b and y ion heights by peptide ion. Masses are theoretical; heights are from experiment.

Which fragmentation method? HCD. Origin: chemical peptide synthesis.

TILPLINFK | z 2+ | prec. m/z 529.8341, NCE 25
[
	147.113 Th, 49 = y1
	215.139 Th, 10000 = b2
	261.158 Th, 16 = y4^2
	294.181 Th, 62 = y2
	317.700 Th, 36 = y5^2
	328.223 Th, 2396 = b3
	366.226 Th, 2856 = y6^2
	408.224 Th, 320 = y3
	422.768 Th, 4707 = y7^2
	425.276 Th, 58 = b4
	479.310 Th, 11 = y8^2
	521.308 Th, 268 = y4
	538.360 Th, 25 = b5
	634.392 Th, 340 = y5
	651.444 Th, 19 = b6
	731.445 Th, 9082 = y6
	765.487 Th, 5 = b7
	844.529 Th, 4636 = y7
	912.555 Th, 4 = b8
	957.613 Th, 39 = y8
]

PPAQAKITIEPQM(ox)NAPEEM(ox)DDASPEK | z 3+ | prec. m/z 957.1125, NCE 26
[
	147.113 Th, 420 = y1
	373.208 Th, 2766 = y3
	394.208 Th, 431 = b4
	460.240 Th, 1144 = y4
	465.246 Th, 543 = b5
	525.303 Th, 616 = b10^2
	531.277 Th, 1163 = y5
	573.830 Th, 565 = b11^2
	593.341 Th, 655 = b6
	632.256 Th, 3210 = y11^2
	637.859 Th, 1515 = b12^2
	646.304 Th, 693 = y6
	667.774 Th, 576 = y12^2
	706.425 Th, 763 = b7
	711.376 Th, 1469 = b13^2
	761.331 Th, 656 = y7
	768.398 Th, 2067 = b14^2
	798.314 Th, 651 = y14^2
	803.917 Th, 7397 = b15^2
	908.367 Th, 936 = y8
	910.869 Th, 6143 = y16^2
	920.556 Th, 746 = b9
	1037.409 Th, 609 = y9
	1049.599 Th, 8018 = b10
	1263.505 Th, 10000 = y11
	1274.710 Th, 556 = b12
	1334.542 Th, 1401 = y12
	1448.585 Th, 1246 = y13
	1595.620 Th, 512 = y14
]

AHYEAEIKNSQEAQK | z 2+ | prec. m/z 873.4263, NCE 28
[
	147.113 Th, 344 = y1
	209.103 Th, 10000 = b2
	275.171 Th, 1733 = y2
	346.208 Th, 2661 = y3
	372.167 Th, 5552 = b3
	475.251 Th, 1044 = y4
	501.209 Th, 3735 = b4
	572.246 Th, 2418 = b5
	687.847 Th, 269 = y12^2
	690.342 Th, 1239 = y6
	701.289 Th, 5010 = b6
	736.344 Th, 1428 = b13^2
	769.378 Th, 7383 = y13^2
	800.374 Th, 3535 = b14^2
	804.385 Th, 3740 = y7
	814.373 Th, 5024 = b7
	837.908 Th, 2622 = y14^2
	932.480 Th, 4727 = y8
	942.468 Th, 1401 = b8
	1045.564 Th, 3333 = y9
	1174.606 Th, 2322 = y10
	1245.643 Th, 3066 = y11
	1271.601 Th, 372 = b11
	1374.686 Th, 2727 = y12
	1400.644 Th, 798 = b12
	1471.681 Th, 886 = b13
	1537.749 Th, 2778 = y13
]

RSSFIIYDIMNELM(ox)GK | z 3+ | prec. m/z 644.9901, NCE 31
[
	147.113 Th, 606 = y1
	204.134 Th, 1600 = y2
	351.170 Th, 2168 = y3
	464.254 Th, 1505 = y4
	478.241 Th, 2177 = b4
	591.325 Th, 8813 = b5
	593.296 Th, 1409 = y5
	704.409 Th, 7949 = b6
	707.339 Th, 3979 = y6
	735.358 Th, 488 = b12^2
	838.380 Th, 4714 = y7
	867.472 Th, 1581 = b7
	951.464 Th, 698 = y8
	982.499 Th, 10000 = b8
	1066.491 Th, 645 = y9
	1095.583 Th, 2106 = b9
]

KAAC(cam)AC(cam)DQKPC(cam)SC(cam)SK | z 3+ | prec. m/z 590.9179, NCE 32
[
	147.113 Th, 935 = y1
	200.139 Th, 538 = b2
	234.145 Th, 1103 = y2
	251.626 Th, 609 = b5^2
	271.176 Th, 657 = b3
	369.649 Th, 1144 = y6^2
	431.207 Th, 645 = b4
	481.208 Th, 716 = y4
	502.244 Th, 745 = b5
	641.238 Th, 629 = y5
	662.275 Th, 558 = b6
	670.773 Th, 909 = y11^2
	738.291 Th, 10000 = y6
	750.789 Th, 1085 = y12^2
	777.302 Th, 2990 = b7
	786.307 Th, 2038 = y13^2
	821.826 Th, 2905 = y14^2
	866.386 Th, 801 = y7
	905.360 Th, 1108 = b8
]

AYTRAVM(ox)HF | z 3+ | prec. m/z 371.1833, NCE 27
[
	166.086 Th, 1737 = y1
	235.108 Th, 562 = b2
	303.145 Th, 2223 = y2
	388.697 Th, 300 = y6^2
	439.221 Th, 10000 = y7^2
	450.181 Th, 475 = y3
	492.257 Th, 274 = b4
	520.753 Th, 5991 = y8^2
	620.286 Th, 136 = y5
	809.397 Th, 175 = b7
]